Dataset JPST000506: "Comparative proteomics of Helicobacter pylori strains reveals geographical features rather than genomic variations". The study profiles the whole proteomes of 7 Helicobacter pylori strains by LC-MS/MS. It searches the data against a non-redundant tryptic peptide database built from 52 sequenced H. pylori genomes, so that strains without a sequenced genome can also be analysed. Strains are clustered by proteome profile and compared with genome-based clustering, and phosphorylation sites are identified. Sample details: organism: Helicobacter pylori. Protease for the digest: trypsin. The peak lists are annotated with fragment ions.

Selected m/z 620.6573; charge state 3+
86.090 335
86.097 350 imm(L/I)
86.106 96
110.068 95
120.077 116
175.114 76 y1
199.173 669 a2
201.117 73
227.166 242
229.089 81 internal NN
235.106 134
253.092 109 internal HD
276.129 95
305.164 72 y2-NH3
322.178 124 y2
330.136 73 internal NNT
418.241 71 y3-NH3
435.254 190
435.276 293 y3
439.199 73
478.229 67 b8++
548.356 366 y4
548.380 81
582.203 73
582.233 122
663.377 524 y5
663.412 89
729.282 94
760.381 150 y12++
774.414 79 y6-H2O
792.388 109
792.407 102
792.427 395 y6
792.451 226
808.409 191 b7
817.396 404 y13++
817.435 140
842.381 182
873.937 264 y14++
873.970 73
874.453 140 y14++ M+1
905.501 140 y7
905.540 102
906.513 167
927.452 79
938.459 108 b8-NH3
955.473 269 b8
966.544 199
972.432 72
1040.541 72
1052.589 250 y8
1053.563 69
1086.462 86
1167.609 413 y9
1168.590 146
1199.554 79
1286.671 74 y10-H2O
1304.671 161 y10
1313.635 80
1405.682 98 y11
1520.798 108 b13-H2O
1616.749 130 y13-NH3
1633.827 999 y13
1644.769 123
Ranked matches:
1. LLNNTHDFLEDLIFR 0.99
PTMs: none | Elemental formula: C85H130N22O25 | Precursor mass error: -4.1 ppm | Intensity explained: 64% | Bonds covered: 14 of 14 | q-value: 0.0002